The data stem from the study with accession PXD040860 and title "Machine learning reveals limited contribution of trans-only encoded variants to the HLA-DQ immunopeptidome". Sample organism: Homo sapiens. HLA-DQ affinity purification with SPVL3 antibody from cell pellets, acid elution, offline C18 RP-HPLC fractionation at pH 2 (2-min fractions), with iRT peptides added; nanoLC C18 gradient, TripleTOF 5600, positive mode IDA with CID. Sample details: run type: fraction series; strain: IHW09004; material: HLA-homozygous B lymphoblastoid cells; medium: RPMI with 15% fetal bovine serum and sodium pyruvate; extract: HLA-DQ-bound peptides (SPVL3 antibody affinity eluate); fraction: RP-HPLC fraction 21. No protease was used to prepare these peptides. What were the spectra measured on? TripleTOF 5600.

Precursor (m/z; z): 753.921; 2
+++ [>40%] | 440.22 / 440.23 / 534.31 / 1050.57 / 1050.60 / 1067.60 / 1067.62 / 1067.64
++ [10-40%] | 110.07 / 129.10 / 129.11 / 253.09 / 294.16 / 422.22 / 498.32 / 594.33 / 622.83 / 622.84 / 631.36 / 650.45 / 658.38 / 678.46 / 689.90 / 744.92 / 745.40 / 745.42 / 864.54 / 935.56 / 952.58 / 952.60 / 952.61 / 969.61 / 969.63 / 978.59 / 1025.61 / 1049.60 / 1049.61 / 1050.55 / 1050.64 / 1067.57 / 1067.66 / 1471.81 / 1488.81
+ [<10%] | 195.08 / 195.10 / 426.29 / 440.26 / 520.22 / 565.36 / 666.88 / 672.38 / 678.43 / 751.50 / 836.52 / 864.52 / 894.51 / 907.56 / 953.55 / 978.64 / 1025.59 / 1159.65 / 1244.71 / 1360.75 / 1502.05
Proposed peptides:
#1 GVIRRLWADHGVQ (confidence 90%)
Modified residues: none | Elemental formula: C67H107N23O17 | Share of listed intensity explained: 42% | Bonds covered: 4 of 12 | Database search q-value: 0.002 | Species: Homo sapiens | Observed mass: 1505.827 Da
Fragment ions: 110.07: Imm-H | 129.10: a2 | 294.16: internal-HGV | 426.29: b4 | 440.22: y4 | 534.31: b9^2 | 565.36: b5-NH3 | 594.33: b10-NH3^2 | 622.84: b11-NH3^2 | 666.88: y11-H2O^2 | 678.43: b6-NH3 | 744.92: precursor-H2O^2 | 745.40: precursor-NH3^2 | 745.42: precursor-H2O^2 isotope | 864.52: b7-NH3 | 935.56: b8-NH3 | 952.58: b8 | 1049.60: b9-H2O | 1050.57: b9-NH3 | 1067.60: b9 | 1360.75: b12